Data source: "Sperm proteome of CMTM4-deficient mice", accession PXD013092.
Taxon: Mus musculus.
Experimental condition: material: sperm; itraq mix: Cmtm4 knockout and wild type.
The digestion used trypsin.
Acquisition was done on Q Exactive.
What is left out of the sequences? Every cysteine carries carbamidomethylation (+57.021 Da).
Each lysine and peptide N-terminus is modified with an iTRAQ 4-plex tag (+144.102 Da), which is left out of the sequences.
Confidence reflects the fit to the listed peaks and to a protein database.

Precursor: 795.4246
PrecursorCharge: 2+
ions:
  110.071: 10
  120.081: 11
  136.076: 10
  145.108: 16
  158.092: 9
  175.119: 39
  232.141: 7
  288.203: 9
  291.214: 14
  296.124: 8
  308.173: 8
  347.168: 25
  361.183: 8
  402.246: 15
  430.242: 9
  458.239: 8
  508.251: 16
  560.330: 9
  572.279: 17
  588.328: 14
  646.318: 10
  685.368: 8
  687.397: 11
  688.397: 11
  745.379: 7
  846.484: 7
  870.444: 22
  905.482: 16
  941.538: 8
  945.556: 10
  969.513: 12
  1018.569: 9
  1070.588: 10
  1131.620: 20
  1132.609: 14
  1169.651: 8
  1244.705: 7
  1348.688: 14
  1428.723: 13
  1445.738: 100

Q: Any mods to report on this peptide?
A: No.

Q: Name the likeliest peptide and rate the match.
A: PSENLGQVLFGER (firm)

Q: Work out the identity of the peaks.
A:
120.081 → imm. F
145.108 → whole tag
158.092 → y1-NH3
175.119 → y1
361.183 → y3
430.242 → a3
458.239 → b3
508.251 → y4
572.279 → b4
685.368 → b5
870.444 → b7
905.482 → y8
969.513 → b8
1018.569 → y9
1132.609 → y10
1348.688 → y12